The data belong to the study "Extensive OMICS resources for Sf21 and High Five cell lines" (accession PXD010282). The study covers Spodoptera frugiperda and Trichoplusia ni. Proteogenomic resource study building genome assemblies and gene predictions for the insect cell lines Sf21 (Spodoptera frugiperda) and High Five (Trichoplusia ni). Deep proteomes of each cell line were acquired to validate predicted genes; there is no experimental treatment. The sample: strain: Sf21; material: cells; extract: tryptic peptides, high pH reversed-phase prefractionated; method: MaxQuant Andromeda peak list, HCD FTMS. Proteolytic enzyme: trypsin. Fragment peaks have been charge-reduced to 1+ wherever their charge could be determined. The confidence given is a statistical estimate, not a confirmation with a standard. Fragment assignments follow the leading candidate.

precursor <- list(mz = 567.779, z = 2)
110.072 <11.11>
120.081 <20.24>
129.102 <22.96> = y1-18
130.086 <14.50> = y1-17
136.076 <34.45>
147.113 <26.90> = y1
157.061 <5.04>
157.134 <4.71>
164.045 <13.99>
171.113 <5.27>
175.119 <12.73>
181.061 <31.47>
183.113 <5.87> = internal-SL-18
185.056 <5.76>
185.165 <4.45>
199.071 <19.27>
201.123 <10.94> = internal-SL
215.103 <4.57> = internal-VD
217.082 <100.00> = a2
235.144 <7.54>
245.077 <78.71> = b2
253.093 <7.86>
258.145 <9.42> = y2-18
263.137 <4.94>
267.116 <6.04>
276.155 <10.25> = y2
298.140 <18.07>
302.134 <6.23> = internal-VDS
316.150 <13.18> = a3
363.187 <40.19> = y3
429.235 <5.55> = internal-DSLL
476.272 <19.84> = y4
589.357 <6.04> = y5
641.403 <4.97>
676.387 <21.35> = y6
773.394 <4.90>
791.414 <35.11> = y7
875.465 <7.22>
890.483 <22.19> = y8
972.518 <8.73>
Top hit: DEVDSLLSEK
Confidence: firm, 99%
Mods: none; Formula: C47H79N11O21; Explained intensity: 66%; Bond coverage: 8 of 9; Observed mass: 1133.543 Da